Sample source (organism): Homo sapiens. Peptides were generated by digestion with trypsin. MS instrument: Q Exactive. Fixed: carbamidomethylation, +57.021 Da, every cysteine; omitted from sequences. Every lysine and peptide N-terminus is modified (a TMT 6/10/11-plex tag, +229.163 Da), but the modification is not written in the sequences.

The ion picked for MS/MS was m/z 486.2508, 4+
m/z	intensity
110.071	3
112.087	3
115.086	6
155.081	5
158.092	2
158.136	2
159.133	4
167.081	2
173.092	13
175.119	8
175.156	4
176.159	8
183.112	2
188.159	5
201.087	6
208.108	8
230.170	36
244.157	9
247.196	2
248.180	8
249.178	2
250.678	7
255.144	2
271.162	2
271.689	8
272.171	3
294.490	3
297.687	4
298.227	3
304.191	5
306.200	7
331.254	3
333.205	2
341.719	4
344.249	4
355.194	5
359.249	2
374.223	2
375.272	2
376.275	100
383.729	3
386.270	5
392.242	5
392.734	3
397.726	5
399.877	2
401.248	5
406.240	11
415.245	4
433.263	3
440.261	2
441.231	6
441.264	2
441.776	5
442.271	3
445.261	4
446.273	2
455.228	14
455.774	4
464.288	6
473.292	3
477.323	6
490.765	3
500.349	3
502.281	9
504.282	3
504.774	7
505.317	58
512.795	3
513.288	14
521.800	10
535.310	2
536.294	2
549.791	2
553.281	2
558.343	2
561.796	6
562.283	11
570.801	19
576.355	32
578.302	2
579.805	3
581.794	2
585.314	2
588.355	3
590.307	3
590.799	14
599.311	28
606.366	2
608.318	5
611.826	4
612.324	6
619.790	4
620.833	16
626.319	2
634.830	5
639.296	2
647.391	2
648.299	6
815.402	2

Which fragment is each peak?
376.275 -> y1 +K; 505.317 -> y2 +E; 576.355 -> y3 +A; 647.391 -> y4 +A; 581.794 -> y9^2; 386.270 -> b1 +R; 271.689 -> b2^2 +R; 455.228 -> b5^2 +S(ph)AE; 619.790 -> b8^2 +VDD; 648.299 -> b9^2 +G; 359.249 -> y1-NH3; 244.157 -> y2-H2O^2; 558.343 -> y3-H2O; 306.200 -> b3-H3PO4^2; 341.719 -> b4-H3PO4^2; 406.240 -> b5-H3PO4^2; 455.774 -> b6-H3PO4^2; 513.288 -> b7-H3PO4^2; 570.801 -> b8-H3PO4^2; 599.311 -> b9-H3PO4^2; 639.296 -> b9-H2O^2; 634.830 -> b10-H3PO4^2; 173.092 -> internal AE-CO; 201.087 -> internal AE; 112.087 -> immonium R-NH3; 230.170 -> tag ion

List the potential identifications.
RRS(ph)AEVDDGAAEK (confidence 0.99)

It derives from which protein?
HEAT repeat-containing protein 5A (HEATR5A, Q86XA9), residues 1645 to 1657.

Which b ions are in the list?
b1, b2, b5, b8 and b9.